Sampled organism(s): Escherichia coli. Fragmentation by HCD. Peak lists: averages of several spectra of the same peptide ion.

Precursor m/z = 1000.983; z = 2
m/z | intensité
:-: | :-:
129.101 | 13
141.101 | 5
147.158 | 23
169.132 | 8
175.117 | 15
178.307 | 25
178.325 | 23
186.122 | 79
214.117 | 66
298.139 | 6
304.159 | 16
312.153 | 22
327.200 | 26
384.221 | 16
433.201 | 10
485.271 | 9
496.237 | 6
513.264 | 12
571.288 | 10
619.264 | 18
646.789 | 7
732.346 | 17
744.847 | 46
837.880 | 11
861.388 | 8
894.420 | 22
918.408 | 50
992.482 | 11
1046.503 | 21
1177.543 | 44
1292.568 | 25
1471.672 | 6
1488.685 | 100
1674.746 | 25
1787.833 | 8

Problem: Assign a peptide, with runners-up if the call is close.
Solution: NVLGEPVDMKGEIGEEER
Probability correct: 0.99

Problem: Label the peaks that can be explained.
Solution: 175.117: y1, 186.122: a2, 214.117: b2, 304.159: y2, 312.153: internal PVD, 327.200: b3, 384.221: b4, 433.201: y3, 485.271: a5, 496.237: b5-NH3, 513.264: b5, 571.288: internal PVDMK, 619.264: y5, 646.789: y11 2+, 732.346: y6, 744.847: y13 2+, 837.880: y15 2+, 861.388: y7, 894.420: y16 2+, 918.408: y8, 1046.503: y9, 1177.543: y10, 1292.568: y11, 1471.672: y13-NH3, 1488.685: y13, 1674.746: y15, 1787.833: y16

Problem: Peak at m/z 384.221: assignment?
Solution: The ion b4 accounts for m/z 384.221: the first 4 residues (NVLG), charge 1+.

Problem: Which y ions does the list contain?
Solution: y1, y2, y3, y5, y6, y7, y8, y9, y10, y11, y13, y15 and y16.

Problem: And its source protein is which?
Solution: ATP synthase subunit beta (atpD, P0ABB4), residues 90 to 107.